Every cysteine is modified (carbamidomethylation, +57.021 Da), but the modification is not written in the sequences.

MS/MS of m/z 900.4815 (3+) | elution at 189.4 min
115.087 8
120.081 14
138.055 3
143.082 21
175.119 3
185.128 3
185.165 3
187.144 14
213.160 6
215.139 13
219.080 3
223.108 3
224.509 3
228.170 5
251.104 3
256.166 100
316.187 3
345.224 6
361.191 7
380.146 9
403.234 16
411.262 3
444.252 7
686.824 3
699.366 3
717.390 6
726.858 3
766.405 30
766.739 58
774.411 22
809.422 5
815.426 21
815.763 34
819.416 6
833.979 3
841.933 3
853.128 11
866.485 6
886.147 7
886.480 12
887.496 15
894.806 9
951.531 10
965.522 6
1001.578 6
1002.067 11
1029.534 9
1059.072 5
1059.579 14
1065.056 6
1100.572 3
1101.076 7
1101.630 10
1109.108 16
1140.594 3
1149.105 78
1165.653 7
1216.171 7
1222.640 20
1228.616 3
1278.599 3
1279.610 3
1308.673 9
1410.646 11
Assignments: [(175.119, "y1"), (345.224, "y3"), (717.390, "y6"), (774.411, "y7"), (887.496, "y8"), (444.252, "y8++"), (1101.630, "y10"), (1029.534, "y18++"), (1065.056, "y19++"), (1100.572, "y20++"), (1149.105, "y21++"), (766.405, "y21+++"), (1222.640, "y22++"), (815.426, "y22+++"), (853.128, "y23+++"), (143.082, "b1"), (256.166, "b2"), (403.234, "b3"), (686.824, "b12++"), (1140.594, "y21-NH3++"), (115.087, "a1"), (228.170, "a2"), (894.806, "prec-NH3+++"), (187.144, "internal-IT-CO"), (215.139, "internal-IT"), (120.081, "immonium F"), (766.739, "y21+++ 13C"), (815.763, "y22+++ 13C"), (1101.076, "y20++ 13C")]
Putative peptide: (carb)-VIFPAAEDKDQDLITIIGKEDAVR
Match confidence: 99%
Mods: carbamylation on the N-terminus
Elemental formula: C119H195N31O40
Monoisotopic mass: 2698.4178 Da
Precursor mass error: +1.8 ppm
Share of listed intensity explained: 73%
From protein: Vigilin (HDLBP, Q00341)
Position in protein: 761-784
Species: Homo sapiens
Residues whose order the peaks leave open: E7-D12, T15-I16, K19-D21, A22-V23

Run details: Species: Homo sapiens. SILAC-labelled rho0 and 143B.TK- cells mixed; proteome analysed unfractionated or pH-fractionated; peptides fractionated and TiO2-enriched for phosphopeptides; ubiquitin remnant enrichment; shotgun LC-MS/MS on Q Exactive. Sample details: material: cells; strain: 143B.TK- and its rho0 derivative (mixed); method: SILAC labelling, Q Exactive; silac mix: rho0 cells versus parental 143B.TK- cells. Enzyme: trypsin. Precursors were fragmented using HCD.